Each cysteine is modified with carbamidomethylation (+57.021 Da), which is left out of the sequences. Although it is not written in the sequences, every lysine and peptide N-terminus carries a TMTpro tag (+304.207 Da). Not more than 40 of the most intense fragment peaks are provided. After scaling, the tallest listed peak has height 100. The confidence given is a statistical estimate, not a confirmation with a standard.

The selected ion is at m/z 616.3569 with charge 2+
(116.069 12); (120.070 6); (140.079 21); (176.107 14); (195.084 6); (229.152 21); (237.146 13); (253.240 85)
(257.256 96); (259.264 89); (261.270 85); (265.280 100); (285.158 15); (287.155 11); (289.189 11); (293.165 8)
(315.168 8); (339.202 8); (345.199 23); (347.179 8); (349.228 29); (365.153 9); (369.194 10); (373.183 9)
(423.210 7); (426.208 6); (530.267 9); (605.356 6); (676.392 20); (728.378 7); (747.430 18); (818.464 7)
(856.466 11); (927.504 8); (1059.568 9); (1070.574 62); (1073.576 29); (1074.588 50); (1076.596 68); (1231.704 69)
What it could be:
- AQTAAAAAPR [0.80]
Neutral mass: 1230.699 Da
Annotated peaks: b3 at 605.356, b4 at 676.392, b5 at 747.430, b6 at 818.464, y9 at 856.466, precursor at 1231.704

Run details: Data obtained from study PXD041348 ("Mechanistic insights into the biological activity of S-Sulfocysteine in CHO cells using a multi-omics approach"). The sample comes from Cricetulus griseus. Experimental condition: run type: fraction series; strain: CHO-K1 GS; material: cells; extract: tryptic peptides, high pH reversed-phase fraction; fraction: fraction 2. Digested with trypsin. Mass spectrometer used: timsTOF Pro.